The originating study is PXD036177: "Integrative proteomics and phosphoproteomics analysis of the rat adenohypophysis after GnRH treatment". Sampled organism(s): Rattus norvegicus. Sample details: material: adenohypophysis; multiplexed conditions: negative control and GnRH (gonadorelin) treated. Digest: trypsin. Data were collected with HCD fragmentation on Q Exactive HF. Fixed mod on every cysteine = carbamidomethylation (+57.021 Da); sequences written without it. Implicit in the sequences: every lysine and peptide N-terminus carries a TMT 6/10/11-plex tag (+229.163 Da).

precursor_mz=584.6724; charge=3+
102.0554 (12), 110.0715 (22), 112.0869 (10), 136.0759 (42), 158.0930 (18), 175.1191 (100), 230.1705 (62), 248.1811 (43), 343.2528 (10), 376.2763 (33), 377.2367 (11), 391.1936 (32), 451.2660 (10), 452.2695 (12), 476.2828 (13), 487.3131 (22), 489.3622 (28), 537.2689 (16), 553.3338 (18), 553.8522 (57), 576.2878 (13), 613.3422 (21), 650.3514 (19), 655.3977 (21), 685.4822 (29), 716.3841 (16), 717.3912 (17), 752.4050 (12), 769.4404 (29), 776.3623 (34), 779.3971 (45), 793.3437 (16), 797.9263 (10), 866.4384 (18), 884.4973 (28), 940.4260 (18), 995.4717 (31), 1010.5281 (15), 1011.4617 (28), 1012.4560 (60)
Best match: VASPANVGTLHTLSR
Reliability: 99%
Theoretical neutral mass: 1750.9893 Da; Mass error: +3.5 ppm; Backbone bonds with an ion: 7 of 14; From protein: SMCR8-C9orf72 complex subunit (Smcr8, D3ZJR6); Position in protein: 786-800; Order not shown by the fragments: V1-S3, P4-A5, G8-L10, T12-S14
Fragment assignments: immonium H 110.0715, immonium R-NH3 112.0869, y1-NH3 158.0930, y1 175.1191, whole tag 230.1705, y4 476.2828, b3 487.3131, y5 613.3422, b5 655.3977, b6 769.4404, y8 884.4973